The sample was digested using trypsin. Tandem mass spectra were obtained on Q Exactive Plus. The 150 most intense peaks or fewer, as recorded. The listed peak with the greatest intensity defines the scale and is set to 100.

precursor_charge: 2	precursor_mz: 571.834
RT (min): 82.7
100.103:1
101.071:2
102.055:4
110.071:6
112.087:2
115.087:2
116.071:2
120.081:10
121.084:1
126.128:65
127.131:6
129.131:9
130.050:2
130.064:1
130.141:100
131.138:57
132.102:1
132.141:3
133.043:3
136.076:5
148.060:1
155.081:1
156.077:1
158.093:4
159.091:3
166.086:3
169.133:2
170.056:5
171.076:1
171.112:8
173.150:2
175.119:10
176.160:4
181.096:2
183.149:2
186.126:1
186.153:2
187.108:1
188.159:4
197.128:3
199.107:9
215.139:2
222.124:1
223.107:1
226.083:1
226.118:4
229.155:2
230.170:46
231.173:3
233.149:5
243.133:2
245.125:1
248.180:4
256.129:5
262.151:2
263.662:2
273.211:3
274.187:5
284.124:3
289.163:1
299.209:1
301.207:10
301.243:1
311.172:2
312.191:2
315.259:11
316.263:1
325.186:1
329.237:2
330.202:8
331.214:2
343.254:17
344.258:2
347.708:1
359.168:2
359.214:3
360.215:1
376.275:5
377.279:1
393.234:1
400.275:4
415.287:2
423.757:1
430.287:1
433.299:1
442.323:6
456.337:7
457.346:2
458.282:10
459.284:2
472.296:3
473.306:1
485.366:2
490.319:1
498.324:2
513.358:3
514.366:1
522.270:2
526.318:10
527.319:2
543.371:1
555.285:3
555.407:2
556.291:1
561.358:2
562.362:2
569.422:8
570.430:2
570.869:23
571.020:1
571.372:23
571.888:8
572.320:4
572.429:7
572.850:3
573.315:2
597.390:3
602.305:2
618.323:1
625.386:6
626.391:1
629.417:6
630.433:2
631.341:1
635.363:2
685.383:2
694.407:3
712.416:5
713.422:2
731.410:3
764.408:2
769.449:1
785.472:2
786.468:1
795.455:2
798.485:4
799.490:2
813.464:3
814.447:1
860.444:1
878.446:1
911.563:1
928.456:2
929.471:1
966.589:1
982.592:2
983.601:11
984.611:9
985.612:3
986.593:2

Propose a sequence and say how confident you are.
(+229.16)-APQVSTPTL
Confidence in the match: 99%

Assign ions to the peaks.
immonium Q (101.071), reporter (126.128), reporter (127.131), reporter (129.131), reporter (130.141), reporter (131.138), y1 (132.102), reporter+i (132.141), y2-H2O (215.139), cleaved tag (230.170), cleaved tag+i (231.173), y2 (233.149), a1 (273.211), b1 (301.207), y3-H2O (312.191), y3 (330.202), a3 (498.324), b3 (526.318), b3+i (527.319), a4 (597.390), b4 (625.386), b4+i (626.391), b5-H2O (694.407), b5 (712.416), b5+i (713.422), a6 (785.472), b6-H2O (795.455), b6 (813.464)

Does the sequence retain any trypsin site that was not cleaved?
Missed sites: 0.

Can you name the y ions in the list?
y1, y2 and y3.

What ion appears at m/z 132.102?
m/z: 132.102 | Ion: y1 | Description: the last residue (L), charge 1+

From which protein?
Albumin (ALB, P35747), residues 438 to 446.